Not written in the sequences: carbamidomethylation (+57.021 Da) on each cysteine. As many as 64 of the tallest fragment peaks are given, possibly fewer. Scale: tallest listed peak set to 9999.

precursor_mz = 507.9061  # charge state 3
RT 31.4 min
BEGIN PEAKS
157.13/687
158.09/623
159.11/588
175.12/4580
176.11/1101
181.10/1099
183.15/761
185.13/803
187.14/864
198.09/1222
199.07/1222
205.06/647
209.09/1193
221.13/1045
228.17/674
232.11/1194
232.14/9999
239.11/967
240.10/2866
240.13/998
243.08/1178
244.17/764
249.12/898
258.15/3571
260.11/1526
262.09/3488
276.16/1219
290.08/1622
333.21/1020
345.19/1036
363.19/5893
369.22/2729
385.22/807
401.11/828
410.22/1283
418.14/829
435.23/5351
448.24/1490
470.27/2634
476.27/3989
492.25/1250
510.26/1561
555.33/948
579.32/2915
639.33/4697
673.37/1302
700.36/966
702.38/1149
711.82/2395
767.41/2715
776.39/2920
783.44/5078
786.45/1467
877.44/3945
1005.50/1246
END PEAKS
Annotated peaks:
m/z 276.16: y2 +EK
m/z 363.19: y3 +S
m/z 476.27: y4 +L
m/z 639.33: y5 +Y
m/z 776.39: y6 +H
m/z 877.44: y7 +T
m/z 1005.50: y8 +Q
m/z 711.82: y11++ +CEQ
m/z 260.11: b2 +VC
m/z 258.15: y2-H2O
m/z 418.14: internal-CEQ
Peptide: VCEQQTHYLSEK - near certain, 99%
Modifications: only the fixed ones | Error: +2.3 ppm | Share of listed intensity explained: 29% | Backbone bonds with an ion: 9 of 11 | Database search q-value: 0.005 | Order taken from the database: E3-Q4, E11-K12

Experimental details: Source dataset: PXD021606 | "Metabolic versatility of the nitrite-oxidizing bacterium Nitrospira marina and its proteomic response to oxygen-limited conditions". Species: Nitrospira marina Nb-295. Sample details: strain: Nb-295; material: cells. For digestion, trypsin was used. Instrument used: Q Exactive.